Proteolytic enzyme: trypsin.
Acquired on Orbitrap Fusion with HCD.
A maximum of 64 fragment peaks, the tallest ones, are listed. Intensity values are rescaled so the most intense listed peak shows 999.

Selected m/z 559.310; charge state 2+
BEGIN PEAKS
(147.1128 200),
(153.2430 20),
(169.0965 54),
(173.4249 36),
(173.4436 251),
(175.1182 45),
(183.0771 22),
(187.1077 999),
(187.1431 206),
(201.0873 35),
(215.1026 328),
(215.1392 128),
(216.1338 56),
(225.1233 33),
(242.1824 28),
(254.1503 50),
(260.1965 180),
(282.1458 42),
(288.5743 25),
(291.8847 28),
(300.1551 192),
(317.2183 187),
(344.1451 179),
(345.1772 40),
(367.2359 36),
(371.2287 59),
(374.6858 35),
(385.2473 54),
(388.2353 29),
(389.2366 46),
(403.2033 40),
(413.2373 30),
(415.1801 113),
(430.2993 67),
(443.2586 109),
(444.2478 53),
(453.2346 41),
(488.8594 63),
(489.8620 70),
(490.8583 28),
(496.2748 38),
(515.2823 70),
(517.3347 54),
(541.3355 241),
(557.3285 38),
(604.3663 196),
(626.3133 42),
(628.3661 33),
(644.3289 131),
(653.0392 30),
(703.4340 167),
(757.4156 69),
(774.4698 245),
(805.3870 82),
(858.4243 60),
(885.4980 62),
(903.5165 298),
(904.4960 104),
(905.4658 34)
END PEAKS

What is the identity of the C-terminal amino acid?
K = lysine.

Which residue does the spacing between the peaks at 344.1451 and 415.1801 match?
The interval measures 71.0350 and matches alanine (A), residue mass 71.0371.

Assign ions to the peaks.
mz,ion
147.1128,y1
260.1965,y2
389.2366,y3
517.3347,y4
604.3663,y5
703.4340,y6
774.4698,y7
903.5165,y8
215.1026,b2
344.1451,b3
415.1801,b4
858.4243,b8
371.2287,y3-18
885.4980,y8-18
443.2586,y8-18(2+)
187.1077,a2
183.0771,int EA-18
201.0873,int EA
216.1338,int SK
282.1458,int VEA-18
300.1551,int VEA
345.1772,int SKE
444.2478,int VSKE

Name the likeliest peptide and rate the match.
1) DVEAVSKEIK 99%

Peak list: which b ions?
b2, b3, b4 and b8.

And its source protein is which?
Acetyl-coenzyme A carboxylase carboxyl transferase subunit alpha (accA, Q187P7), residues 272 to 281.

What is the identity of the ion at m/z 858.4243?
The peak at m/z 858.4243 comes from b8, that is, the first 8 residues (DVEAVSKE), charge 1+.